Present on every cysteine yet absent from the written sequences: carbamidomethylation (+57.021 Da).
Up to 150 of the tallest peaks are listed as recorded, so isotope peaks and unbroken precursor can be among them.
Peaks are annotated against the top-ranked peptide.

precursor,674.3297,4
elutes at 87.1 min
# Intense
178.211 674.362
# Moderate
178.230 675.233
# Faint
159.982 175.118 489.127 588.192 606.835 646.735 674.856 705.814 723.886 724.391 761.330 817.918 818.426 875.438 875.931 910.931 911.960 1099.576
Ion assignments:
| m/z | ion |
|---|---|
| 175.12 | y1 +R |
| 1099.58 | y8 |
| 606.84 | y9++ +L |
| 723.89 | y11++ +AY |
| 817.92 | y13++ +GM |
| 875.44 | y14++ +D |
| 910.93 | y15++ +A |
| 761.33 | b7 |
| 724.39 | y11++ isotope |
| 818.43 | y13++ isotope |
What it could be: {"MIQMAGEIADGMAYLNANK[GG]FVHR": "high, 90%"}
Theoretical neutral mass: 2693.2876 Da
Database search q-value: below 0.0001
Protein's organism: Homo sapiens
Stretches of unproven order: M1-E7, G11-M12, A13-Y14, N16-H22

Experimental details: The sample originates from Homo sapiens. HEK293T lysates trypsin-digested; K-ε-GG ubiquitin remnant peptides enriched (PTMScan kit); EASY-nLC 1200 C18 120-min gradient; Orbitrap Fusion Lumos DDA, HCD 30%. Recorded for this sample: strain: HEK293T; material: cells; genotype: mysterin wild type overexpression; extract: K-ε-GG ubiquitin remnant peptide enrichment. The digesting enzyme was trypsin. Fragment spectra were generated by HCD and measured on Orbitrap Fusion Lumos.